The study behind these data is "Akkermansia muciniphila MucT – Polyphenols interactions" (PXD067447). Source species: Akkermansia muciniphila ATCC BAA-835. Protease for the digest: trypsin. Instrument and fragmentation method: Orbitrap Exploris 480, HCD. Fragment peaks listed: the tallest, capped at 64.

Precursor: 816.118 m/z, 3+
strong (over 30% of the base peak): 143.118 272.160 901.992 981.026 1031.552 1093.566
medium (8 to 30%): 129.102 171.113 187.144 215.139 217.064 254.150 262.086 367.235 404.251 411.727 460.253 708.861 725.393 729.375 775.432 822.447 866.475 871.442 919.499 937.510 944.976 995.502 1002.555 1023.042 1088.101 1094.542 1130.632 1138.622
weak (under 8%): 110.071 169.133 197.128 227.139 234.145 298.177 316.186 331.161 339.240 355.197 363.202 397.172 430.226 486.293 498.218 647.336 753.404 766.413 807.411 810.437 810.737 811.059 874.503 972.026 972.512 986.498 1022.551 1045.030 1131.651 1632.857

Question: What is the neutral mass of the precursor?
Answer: 2445.332 Da, the result of (m/z minus 1.00728) times 3.

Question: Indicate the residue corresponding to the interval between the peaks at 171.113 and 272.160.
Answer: The residue matching the gap of 101.047 is threonine (T), residue mass 101.048.

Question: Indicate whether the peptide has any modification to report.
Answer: Negative.

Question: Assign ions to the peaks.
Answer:
234.145  y2 +SK
404.251  y4 +GI
647.336  y6 +NE
775.432  y7 +K
874.503  y8 +V
1002.555  y9 +Q
766.413  y13^2+
1632.857  y14 +T
866.475  y15^2+ +V
901.992  y16^2+ +A
937.510  y17^2+ +A
981.026  y18^2+ +S
1031.552  y19^2+ +T
1088.101  y20^2+ +I
1138.622  y21^2+ +T
171.113  b2 +GI
272.160  b3 +T
486.293  b5 +IT
129.102  y1-H2O
972.026  y18-H2O^2+
972.512  y18-NH3^2+
1022.551  y19-H2O^2+
1023.042  y19-NH3^2+
254.150  b3-H2O
367.235  b4-H2O
143.118  a2
810.437  precursor-NH3^3+
187.144  int. IT-CO
197.128  int. IT-H2O
215.139  int. IT
298.177  int. TIT-H2O
316.186  int. TIT
331.161  int. TSAA

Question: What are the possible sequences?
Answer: GITITSAAVTTNWKQVKNEGISK (0.99)

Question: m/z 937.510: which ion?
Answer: m/z 937.510 corresponds to y17^2+, i.e. the last 17 residues (AAVTTNWKQVKNEGISK), charge 2+.